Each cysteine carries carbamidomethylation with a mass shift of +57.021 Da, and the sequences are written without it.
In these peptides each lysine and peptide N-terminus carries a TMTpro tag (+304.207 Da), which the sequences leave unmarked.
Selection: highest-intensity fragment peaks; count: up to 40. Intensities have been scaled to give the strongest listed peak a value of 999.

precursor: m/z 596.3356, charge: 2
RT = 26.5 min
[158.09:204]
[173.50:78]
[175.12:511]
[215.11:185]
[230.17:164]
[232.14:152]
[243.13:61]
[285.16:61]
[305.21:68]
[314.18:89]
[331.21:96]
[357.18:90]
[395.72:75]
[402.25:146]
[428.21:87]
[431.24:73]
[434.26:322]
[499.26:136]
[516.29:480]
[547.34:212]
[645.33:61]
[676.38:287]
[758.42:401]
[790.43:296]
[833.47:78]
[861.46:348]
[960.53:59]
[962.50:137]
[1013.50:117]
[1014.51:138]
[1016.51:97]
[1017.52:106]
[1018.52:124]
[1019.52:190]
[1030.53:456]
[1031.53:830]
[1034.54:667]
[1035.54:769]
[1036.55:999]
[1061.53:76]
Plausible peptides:
  ELENAVGR, 0.99
Molecular formula: C44[13C]7H87N13[15N]2O17 | Theoretical neutral mass: 1190.6580 Da | Mass error: -1.1 ppm | Intensity explained: 47% | Bonds covered: 7 of 7 | Precursor neutral mass: 1190.657 Da
Matched peaks: {"158.09": "y1-17", "175.12": "y1", "215.11": "y2-17", "232.14": "y2", "243.13": "internal-LE", "285.16": "internal-NAV", "305.21": "whole tag", "314.18": "y3-17", "331.21": "y3", "357.18": "internal-LEN", "402.25": "y4", "428.21": "internal-LENA", "434.26": "b1", "499.26": "y5-17", "516.29": "y5", "547.34": "b2", "645.33": "y6", "676.38": "b3", "758.42": "y7", "790.43": "b4", "833.47": "a5", "861.46": "b5", "960.53": "b6"}

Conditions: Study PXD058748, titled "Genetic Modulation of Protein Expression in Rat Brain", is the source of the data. Organism(s): Rattus norvegicus. Sample conditions: material: whole brain. The protease here was trypsin. Data were collected with HCD fragmentation on Orbitrap Fusion.